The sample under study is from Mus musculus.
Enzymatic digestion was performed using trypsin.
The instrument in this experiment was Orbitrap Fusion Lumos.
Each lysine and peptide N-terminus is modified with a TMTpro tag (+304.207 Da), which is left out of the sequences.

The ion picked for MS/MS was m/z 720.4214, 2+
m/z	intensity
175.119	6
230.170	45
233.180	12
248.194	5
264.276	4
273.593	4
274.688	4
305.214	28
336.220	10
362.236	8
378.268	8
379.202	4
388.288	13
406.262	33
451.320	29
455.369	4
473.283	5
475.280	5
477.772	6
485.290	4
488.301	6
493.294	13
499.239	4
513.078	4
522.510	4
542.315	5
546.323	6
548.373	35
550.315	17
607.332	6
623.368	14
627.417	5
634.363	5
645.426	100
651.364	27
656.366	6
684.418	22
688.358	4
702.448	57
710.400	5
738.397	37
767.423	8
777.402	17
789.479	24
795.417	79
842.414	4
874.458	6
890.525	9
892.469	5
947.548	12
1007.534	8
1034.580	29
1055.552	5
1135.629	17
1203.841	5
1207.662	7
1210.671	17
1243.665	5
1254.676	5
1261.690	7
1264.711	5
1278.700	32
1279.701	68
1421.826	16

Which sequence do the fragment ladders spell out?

Neutral mass 1438.828 Da (precursor m/z 720.4214, 2+).

Start at 19.018 (water plus a proton) and follow the y series from the C-terminus:
y1 451.320: +432.302 = K(+304.21)
y2 548.373: +97.053 = P
y3 645.426: +97.053 = P
y4 702.448: +57.022 = G
y5 789.479: +87.031 = S
y6 890.525: +101.046 = T
y7 947.548: +57.023 = G
y8 1034.580: +87.032 = S
Last y ion to whole peptide (MH+): 405.26 = T with the terminal +304.21

The b-ion series, read from the N-terminus, with a start of 1.007 (one proton):
b1 406.262: +405.255 = T with the terminal +304.21
b2 493.294: +87.032 = S
b3 550.315: +57.021 = G
b4 651.364: +101.049 = T
b5 738.397: +87.033 = S
b6 795.417: +57.020 = G
b7 892.469: +97.052 = P
Subtract the last b ion from the whole peptide (MH+, less water): 529.36 = possibly K(+304.21) + P

Answer: the peptide is TSGTSGPPK, with calculated mass 1438.828 Da.

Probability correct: 0.99
Labelled peaks: tag ion (305.21), a1 (378.27), b1 (406.26), y1 (451.32), b2-H2O (475.28), b2 (493.29), y2 (548.37), b3 (550.32), a4 (623.37), y3-H2O (627.42), y3 (645.43), b4 (651.36), y4 (702.45), a5 (710.40), b5 (738.40), a6 (767.42), b6-H2O (777.40), y5 (789.48), b6 (795.42), b7-H2O (874.46), y6 (890.53), b7 (892.47), y7 (947.55), y8 (1034.58)